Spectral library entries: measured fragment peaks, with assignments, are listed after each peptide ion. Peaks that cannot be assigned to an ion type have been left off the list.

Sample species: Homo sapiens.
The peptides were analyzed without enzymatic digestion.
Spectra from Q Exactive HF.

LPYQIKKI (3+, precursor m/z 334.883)
• 70.066:439 imm. P
• 84.081:61 imm. K-NH3
• 86.097:999 imm. L/I
• 132.102:23 y1
• 136.076:60 imm. Y
• 233.128:295 int. PY-CO
• 242.187:22 y2-H2O
• 257.198:27 int. KK
• 260.197:95 y2
• 261.124:100 int. PY
• 292.129:74 int. YQ
• 297.188:65 y7^3+
• 388.293:73 y3
• 389.182:187 int. PYQ
• 405.214:26 int. YQI
• 474.268:20 a4
• 502.266:22 b4
• 612.411:85 y5-NH3
• 629.432:41 y5
• 758.455:126 int. PYQIKK
• 792.496:196 y6
• 889.548:409 y7
Assignment confidence: 0.99